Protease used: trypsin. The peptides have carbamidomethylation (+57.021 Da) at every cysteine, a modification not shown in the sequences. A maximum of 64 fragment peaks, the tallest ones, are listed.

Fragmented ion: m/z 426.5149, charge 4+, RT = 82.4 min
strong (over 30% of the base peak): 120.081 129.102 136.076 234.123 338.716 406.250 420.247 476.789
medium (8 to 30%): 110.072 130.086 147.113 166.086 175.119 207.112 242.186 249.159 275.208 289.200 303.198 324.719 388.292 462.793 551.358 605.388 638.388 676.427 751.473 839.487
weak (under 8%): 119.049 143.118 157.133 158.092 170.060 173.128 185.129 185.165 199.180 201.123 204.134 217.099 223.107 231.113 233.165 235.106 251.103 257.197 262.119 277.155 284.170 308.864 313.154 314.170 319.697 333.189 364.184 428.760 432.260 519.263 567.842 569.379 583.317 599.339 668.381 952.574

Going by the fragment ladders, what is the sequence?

Precursor m/z 426.5149 at 4+ works out to 1702.030 Da neutral mass.

y series, read from the C-terminus, beginning at water plus a proton (19.018):
y1 147.113: +128.095 = K
y2 275.208: +128.095 = K
y3 388.292: +113.084 = L/I
y4 551.358: +163.066 = Y
y5 638.388: +87.030 = S
y6 751.473: +113.085 = L/I
What remains between the final y ion and the whole peptide (MH+)? 951.56 = a gap that this step does not resolve

Start at 1.007 (a proton) and follow the b series from the N-terminus:
b 605.388: +604.381 = a gap that this step does not resolve
b 676.427: +71.039 = A
b 839.487: +163.060 = Y
b 952.574: +113.087 = L/I

What the steps support is [604.381 Da]AYLLSYLKK; they leave the rest open. L = Leu or Ile.

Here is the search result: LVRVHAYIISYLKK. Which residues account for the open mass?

The gap of 604.381 is LVRVH, calculated 604.381.
Its calculated mass is 1702.029 Da, and the precursor gives 1702.030.

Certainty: 99%
Explained peaks: imm(Y) at 136.076 | y1-H2O at 129.102 | b7^2 at 420.247 | b6^2 at 338.716 | b8^2 at 476.789 | y5 at 638.388 | y1 at 147.113 | b7 at 839.487 | y2 at 275.208 | b6 at 676.427 | y3 at 388.292 | b5^2 at 303.198 | imm(H) at 110.072 | y4 at 551.358 | y1-NH3 at 130.086 | int(LK) at 242.186 | int(YI-CO) at 249.159 | b5 at 605.388 | y6 at 751.473 | int(AY-CO) at 207.112 | int(SY) at 251.103 | int(SY-CO) at 223.107 | int(IS) at 201.123 | b10-H2O^2 at 567.842 | b8 at 952.574 | int(AY) at 235.106 | a2 at 185.165 | y5^2 at 319.697 | y2-H2O at 257.197 | int(IS-CO) at 173.128 | int(YI) at 277.155